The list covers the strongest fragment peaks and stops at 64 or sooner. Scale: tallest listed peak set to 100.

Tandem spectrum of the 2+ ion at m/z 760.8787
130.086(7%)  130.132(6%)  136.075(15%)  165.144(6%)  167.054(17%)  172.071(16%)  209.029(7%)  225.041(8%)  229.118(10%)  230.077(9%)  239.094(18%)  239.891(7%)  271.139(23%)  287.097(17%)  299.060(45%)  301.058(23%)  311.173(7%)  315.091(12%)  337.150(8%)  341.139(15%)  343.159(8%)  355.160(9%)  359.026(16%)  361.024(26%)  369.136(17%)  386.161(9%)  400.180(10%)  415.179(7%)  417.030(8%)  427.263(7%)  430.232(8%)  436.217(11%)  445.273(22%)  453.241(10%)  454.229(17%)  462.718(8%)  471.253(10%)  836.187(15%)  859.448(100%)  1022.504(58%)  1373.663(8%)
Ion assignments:
y4: 445.273
y8: 859.448
y8(2+): 430.232
y9: 1022.504
b2: 229.118
b3: 343.159
b4: 400.180
y1-NH3: 130.086
y4-H2O: 427.263
internal NGV: 271.139
internal DNG: 287.097
internal PSTE: 415.179
imm(Y): 136.075
Candidates, best first:
1) LDNGVYPSTEQGLK, 90%
Modified residues: none | Formula: C66H105N17O24 | Calculated monoisotopic mass: 1519.7518 Da | Error: -5.9 ppm | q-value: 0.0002 | From protein: Type II secretion system core protein G (gspG, A0A0K2GCE2) | Organism: Nitrospira moscoviensis

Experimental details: The sample under study is from Nitrospira moscoviensis. Experimental condition: run type: fraction series; strain: M-1; genome: NZ_CP011801.1; material: cells; medium: NOB mineral salts medium with nitrite; setting: membrane bioreactor, steady state; extract: soluble protein fraction, high pH reversed-phase fractionated; fraction: high pH fraction 2. The protease used was trypsin. The spectra were recorded on Q Exactive.